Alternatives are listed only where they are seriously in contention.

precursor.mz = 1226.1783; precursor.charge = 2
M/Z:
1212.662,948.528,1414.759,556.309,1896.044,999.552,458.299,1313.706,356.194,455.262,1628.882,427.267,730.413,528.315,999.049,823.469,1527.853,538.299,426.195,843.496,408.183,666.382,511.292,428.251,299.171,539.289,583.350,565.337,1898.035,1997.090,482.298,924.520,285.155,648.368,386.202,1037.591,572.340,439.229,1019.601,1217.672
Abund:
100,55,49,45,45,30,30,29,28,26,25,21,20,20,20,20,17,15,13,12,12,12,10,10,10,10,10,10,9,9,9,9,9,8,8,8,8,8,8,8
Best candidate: GLQGVTPGLTITTPSGQIGTNPTIK
Assignment confidence: 0.99
Monoisotopic mass: 2450.3381 Da | Protein's organism: Cellulophaga lytica | Measured neutral mass: 2450.342 Da | Residues the ladder does not order: G1-Q3, P7-L9, P14-Q17, G19-T20, P22-K25
Annotated peaks:
* 285.155 = internal-QGV
* 299.171 = b3
* 356.194 = b4
* 386.202 = internal-QGVT
* 427.267 = a5
* 455.262 = b5
* 458.299 = y4
* 482.298 = internal-PGLTI
* 528.315 = a6
* 538.299 = b6-H2O
* 539.289 = b6-NH3
* 556.309 = b6
* 572.340 = y5
* 583.350 = internal-PGLTIT
* 730.413 = y7
* 823.469 = b9
* 843.496 = y8
* 924.520 = b10
* 948.528 = y19++
* 999.049 = y20++
* 999.552 = y20++ 13C
* 1019.601 = b11-H2O
* 1037.591 = b11
* 1212.662 = y12
* 1217.672 = precursor-NH3++
* 1313.706 = y13
* 1414.759 = y14
* 1527.853 = y15
* 1628.882 = y16
* 1896.044 = y19
* 1997.090 = y20

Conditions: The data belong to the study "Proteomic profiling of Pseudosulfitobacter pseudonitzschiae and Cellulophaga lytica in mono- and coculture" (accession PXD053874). Species in the dataset: Cellulophaga lytica and Pseudosulfitobacter pseudonitzschiae. The study examines how coculture on agar affects the proteomes of the marine bacteria Pseudosulfitobacter pseudonitzschiae SW and Cellulophaga lytica PlyA2, which interact through microbial hitchhiking. Monocultures of each strain and cocultures were grown on rich marine agar, with four biological replicate plates per condition, and analysed by label-free shotgun proteomics. Experimental condition: material: cells from agar colonies; medium: RMAR agar (1.2% agar). Proteins were subjected to digestion with trypsin. The fragmentation method was HCD, and the measurements were made on Orbitrap Exploris 480.